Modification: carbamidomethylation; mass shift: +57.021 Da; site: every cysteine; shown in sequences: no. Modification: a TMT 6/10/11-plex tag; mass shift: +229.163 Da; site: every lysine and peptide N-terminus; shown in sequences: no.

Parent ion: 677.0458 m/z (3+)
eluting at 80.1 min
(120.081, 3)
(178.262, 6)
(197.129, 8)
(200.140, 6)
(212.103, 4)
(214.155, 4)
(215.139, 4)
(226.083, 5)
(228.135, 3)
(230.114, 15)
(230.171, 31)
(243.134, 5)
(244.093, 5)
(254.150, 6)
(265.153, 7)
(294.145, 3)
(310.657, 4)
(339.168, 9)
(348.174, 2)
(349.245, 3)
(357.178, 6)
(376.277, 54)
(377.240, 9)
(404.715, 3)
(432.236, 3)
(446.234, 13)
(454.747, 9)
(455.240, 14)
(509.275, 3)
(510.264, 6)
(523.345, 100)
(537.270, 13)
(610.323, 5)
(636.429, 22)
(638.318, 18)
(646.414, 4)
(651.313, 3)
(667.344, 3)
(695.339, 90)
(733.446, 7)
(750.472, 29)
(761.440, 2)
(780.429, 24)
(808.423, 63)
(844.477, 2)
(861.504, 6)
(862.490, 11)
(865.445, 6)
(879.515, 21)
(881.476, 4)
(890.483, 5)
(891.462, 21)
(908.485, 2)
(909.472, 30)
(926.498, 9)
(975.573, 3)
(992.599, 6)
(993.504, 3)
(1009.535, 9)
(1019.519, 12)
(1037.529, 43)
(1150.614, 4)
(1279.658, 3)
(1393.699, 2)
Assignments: immonium F = 120.081, int(LT-H2O) = 197.129, int(NL-CO) = 200.140, int(TQ-H2O) = 212.103, int(LT) = 215.139, int(EN-H2O) = 226.083, int(NL) = 228.135, int(TQ) = 230.114, whole tag = 230.171, int(IE) = 243.134, int(EN) = 244.093, int(IEN-H2O) = 339.168, a1+ = 349.245, int(IEN) = 357.178, y1+ = 376.277, b1+ = 377.240, a2+ = 509.275, y2+ = 523.345, b2+ = 537.270, a3+ = 610.323, y3+ = 636.429, b3+ = 638.318, a4+ = 667.344, b4+ = 695.339, y4-NH3+ = 733.446, y4+ = 750.472, a5+ = 780.429, b5+ = 808.423, y5-H2O+ = 861.504, y5-NH3+ = 862.490, y5+ = 879.515, a6+ = 881.476, b6-H2O+ = 891.462, b6+ = 909.472, y6-NH3+ = 975.573, y6+ = 992.599, a7+ = 1009.535, b7-H2O+ = 1019.519, b7+ = 1037.529, b8+ = 1150.614, b9+ = 1279.658, b10+ = 1393.699
First choice: FCTGLTQIENLFK (0.99)
PTMs: only the fixed ones; Share of listed intensity explained: 86%; Cleavages seen: 12 of 12; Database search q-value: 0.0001; Precursor neutral mass: 2028.116 Da; Order not shown by the fragments: none

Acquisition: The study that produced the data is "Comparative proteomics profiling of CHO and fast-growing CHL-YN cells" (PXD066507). Taxon: Cricetulus griseus. Digest: trypsin. Instrument and fragmentation method: Orbitrap Fusion Lumos, HCD.